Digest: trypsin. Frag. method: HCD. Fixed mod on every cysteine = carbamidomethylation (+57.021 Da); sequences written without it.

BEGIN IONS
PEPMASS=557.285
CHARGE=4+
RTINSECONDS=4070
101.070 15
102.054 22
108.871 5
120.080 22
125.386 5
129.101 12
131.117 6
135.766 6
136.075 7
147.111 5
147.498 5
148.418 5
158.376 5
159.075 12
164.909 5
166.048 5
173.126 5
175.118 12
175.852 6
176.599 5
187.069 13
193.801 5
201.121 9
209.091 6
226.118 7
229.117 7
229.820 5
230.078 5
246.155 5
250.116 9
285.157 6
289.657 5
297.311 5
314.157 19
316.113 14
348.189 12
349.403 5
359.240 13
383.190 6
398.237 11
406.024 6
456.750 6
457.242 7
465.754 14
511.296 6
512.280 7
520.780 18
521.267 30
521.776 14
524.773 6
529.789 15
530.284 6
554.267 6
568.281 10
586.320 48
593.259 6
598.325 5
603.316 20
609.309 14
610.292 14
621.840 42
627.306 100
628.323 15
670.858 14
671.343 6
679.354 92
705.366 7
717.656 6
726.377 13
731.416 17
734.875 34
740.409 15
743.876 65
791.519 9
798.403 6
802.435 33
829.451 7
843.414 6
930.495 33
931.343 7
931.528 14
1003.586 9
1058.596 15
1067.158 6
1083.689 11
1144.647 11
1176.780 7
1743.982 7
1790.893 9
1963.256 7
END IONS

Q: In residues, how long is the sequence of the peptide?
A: Its length is 19 residues.

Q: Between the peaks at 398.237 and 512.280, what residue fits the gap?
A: The residue matching the gap of 114.043 is asparagine (N), residue mass 114.043.

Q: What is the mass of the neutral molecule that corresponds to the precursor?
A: 2225.111 Da, i.e. (m/z − 1.00728) × 4.

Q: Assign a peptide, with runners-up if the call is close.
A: [+42.0106]-NKLNDLEDALQQAKEDLAR
ID confidence: secure

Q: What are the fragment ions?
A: y1 = 175.118 | y2 = 246.155 | y3 = 359.240 | y7 = 802.435 | y8 = 930.495 | y8^2+ = 465.754 | y10^2+ = 586.320 | y11^2+ = 621.840 | y12^2+ = 679.354 | y13^2+ = 743.876 | b2 = 285.157 | b3 = 398.237 | b4 = 512.280 | b5 = 627.306 | b5^2+ = 314.157 | y4-17 = 457.242 | y8-18^2+ = 456.750 | y9-18^2+ = 520.780 | y9-17^2+ = 521.267 | y13-18^2+ = 734.875 | internal DA-28 = 159.075 | internal DA = 187.069 | internal DL-28 = 201.121 | internal DL = 229.117 | internal ND = 230.078 | internal EDA = 316.113 | imm Q = 101.070 | imm E = 102.054

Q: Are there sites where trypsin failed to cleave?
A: 2: after K2 and K14.